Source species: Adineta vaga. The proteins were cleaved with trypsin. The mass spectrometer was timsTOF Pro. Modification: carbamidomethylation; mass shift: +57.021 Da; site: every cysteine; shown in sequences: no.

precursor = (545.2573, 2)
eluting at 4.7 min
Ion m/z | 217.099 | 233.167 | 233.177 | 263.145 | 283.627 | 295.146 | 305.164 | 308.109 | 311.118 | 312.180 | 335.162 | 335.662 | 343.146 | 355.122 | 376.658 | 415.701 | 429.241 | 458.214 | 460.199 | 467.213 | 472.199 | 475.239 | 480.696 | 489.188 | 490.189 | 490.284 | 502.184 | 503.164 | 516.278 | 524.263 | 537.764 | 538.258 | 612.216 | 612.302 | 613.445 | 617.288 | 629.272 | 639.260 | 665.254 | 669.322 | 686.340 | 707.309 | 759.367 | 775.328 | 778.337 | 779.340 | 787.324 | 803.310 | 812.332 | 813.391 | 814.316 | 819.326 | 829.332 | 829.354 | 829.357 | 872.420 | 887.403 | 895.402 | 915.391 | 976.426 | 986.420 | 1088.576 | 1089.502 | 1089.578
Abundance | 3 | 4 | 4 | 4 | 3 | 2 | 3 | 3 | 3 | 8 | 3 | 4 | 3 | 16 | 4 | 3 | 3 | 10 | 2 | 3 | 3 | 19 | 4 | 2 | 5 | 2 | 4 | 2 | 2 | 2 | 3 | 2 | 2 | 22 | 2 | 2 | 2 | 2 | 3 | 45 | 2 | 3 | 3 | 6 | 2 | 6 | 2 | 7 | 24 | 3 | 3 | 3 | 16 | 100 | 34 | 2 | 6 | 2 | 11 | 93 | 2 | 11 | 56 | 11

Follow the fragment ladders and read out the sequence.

The precursor at m/z 545.2573 with charge 2+ has a neutral mass of 1088.500 Da.

Here is the y series, read from the C-terminus and starting from water plus a proton (19.018):
y2 312.180: +293.162 = a gap that could be H + R
y3 475.239: +163.059 = Y
y4 612.302: +137.063 = H
y5 669.322: +57.020 = G
y6 829.354: +160.032 = C(+57.02)
y7 976.426: +147.072 = F
Last y -> MH+ (whole peptide): 113.08 = L/I

b-ion series, N-terminus onward, starting at 1.007 (a proton):
b? 778.337: +777.330 = unidentified residues
b? 915.391: +137.054 = H
From the last b ion up to MH+ less water: 156.11 = R

The peptide comes out as IFCGHYHR, calculated mass 1088.497 Da. Note that the steps do not separate L from I.

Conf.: 99%
Explained peaks: {"y2": 312.180, "y3": 475.239, "y4": 612.302, "y5": 669.322, "y5 2+": 335.162, "y6": 829.354, "y7": 976.426, "b6": 778.337, "b7": 915.391, "y2-NH3": 295.146, "y3-NH3": 458.214, "y6-NH3": 812.332, "b4-H2O": 460.199, "a2": 233.167, "a7": 887.403, "p": 1089.502, "internal-FC": 308.109, "internal-CGH": 355.122, "internal-FCGH": 502.184}